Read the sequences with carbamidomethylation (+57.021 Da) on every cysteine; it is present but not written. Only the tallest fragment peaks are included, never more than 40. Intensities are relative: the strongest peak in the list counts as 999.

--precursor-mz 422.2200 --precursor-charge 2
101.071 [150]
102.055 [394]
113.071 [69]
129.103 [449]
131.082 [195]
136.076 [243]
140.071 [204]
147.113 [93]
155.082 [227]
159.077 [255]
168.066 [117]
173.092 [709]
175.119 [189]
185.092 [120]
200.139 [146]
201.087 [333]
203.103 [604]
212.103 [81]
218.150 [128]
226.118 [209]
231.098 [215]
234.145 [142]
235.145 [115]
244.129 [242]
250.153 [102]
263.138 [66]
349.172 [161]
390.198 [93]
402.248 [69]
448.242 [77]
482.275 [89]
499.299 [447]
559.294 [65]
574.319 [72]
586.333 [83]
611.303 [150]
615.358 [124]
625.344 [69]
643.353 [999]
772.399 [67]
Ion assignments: 643.353 (y6), 173.092 (a2), 499.299 (y4), 102.055 (E immonium), 201.087 (b2), 175.119 (y1), 250.153 (y4^2+), 482.275 (y4-17), 586.333 (y5), 402.248 (y3), 625.344 (y6-18), 772.399 (y7)
Peptide call: AEGSPNLR
How sure: 99%
Other candidates: n/a
Formula: C34H58N12O13 | Mass error: +1.0 ppm | Matched intensity: 42% | Cleavages seen: 6 of 7 | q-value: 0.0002 | Protein's organism: Chlorella vulgaris

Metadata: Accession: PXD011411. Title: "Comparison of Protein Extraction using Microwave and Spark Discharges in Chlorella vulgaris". Sample organism: Chlorella vulgaris. Sample conditions: material: whole cells; treatment: spark discharge; extract: pellet; time: directly processed. Digest: trypsin. Instrument: Q Exactive, HCD.